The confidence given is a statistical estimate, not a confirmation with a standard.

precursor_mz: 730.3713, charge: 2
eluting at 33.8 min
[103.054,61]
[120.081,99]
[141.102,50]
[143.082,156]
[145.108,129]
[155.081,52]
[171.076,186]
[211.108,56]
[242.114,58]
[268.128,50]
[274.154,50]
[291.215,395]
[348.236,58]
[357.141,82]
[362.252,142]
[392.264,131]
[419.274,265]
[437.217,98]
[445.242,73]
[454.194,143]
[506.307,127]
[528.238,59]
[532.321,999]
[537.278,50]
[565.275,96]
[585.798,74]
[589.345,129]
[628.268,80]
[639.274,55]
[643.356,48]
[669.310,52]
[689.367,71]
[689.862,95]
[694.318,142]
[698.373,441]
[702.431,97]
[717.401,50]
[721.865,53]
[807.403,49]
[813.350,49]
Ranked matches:
1. (itraq4)-EYQELM(ox)NTK(itraq4) (confidence 0.99)
Mods: an iTRAQ 4-plex tag on the N-terminus, oxidation on M6 and an iTRAQ 4-plex tag on K9
Chemical formula: C57[13C]6H102N14[15N]2O21S
Monoisotopic mass: 1458.7268 Da
Matched intensity: 39%
From protein: Keratin, type II cytoskeletal 5 (KRT5, P13647)
Organism: Homo sapiens
Order not shown by the fragments: none
Explained peaks: 291.22 -> y(1), 392.26 -> y(2), 506.31 -> y(3), 274.15 -> b(1), 437.22 -> b(2), 565.28 -> b(3), 694.32 -> b(4), 807.40 -> b(5), 589.35 -> y(4)-CH4SO, 702.43 -> y(5)-CH4SO, 537.28 -> a(3), 698.37 -> prec-CH4SO^2, 721.87 -> prec-NH3^2, 145.11 -> intact tag

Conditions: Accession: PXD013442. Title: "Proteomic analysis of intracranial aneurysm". Source species: Homo sapiens. Sample conditions: material: brain vessel tissue; groups in itraq mix: control and three intracranial aneurysm subgroups (pooled). Peptides were generated by digestion with trypsin. MS/MS on LTQ Orbitrap, fragmentation by HCD.